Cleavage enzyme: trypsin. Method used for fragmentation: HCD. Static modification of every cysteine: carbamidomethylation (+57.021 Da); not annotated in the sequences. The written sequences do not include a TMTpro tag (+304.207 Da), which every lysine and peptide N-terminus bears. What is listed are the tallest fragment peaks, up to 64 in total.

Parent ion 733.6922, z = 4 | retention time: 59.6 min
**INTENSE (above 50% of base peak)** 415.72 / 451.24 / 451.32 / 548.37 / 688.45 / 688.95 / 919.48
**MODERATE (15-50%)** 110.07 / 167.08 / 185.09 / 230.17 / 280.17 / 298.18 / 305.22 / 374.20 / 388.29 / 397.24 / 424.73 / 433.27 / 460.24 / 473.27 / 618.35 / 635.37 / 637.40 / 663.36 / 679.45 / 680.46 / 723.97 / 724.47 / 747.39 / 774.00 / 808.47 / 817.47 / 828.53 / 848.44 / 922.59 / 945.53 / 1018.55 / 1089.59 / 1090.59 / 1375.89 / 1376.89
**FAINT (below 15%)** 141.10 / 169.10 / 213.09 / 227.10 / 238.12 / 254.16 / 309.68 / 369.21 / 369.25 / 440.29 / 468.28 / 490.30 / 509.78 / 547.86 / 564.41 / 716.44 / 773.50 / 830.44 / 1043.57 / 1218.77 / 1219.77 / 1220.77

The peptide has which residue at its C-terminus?
Lysine [K].

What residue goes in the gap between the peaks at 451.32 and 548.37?
For a gap of 97.05, the match is proline (P), with residue mass 97.05.

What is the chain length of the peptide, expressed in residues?
Residue count: 20.

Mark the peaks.
451.32: y1 +K
548.37: y2 +P
547.86: y4^2 +NK
1375.89: y7 +PAL
688.45: y7^2
723.97: y8^2 +A
773.50: y9^2 +V
433.27: b1 +Q
490.30: b2 +G
618.35: b3 +Q
747.39: b4 +E
848.44: b5 +T
919.48: b6 +A
1018.55: b7 +V
1089.59: b8 +A
473.27: b2-17
830.44: b5-18
280.17: int PSL-18
298.18: int PSL
369.21: int APSL
397.24: int PSLV
468.28: int PSLVA
828.53: int PALNK
305.22: intact tag
688.95: y7^2 isotope
724.47: y8^2 isotope
774.00: y9^2 isotope
1090.59: b8 isotope
1376.89: y7 isotope

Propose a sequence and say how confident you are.
QGQETAVAPSLVAPALNKPK
Confidence: almost certain
Looks chimeric with: GPLSSAPEIVHEDLK [z=3] - y2 564.41, y4 808.47, b6 817.47, y5 945.53, b8 1043.57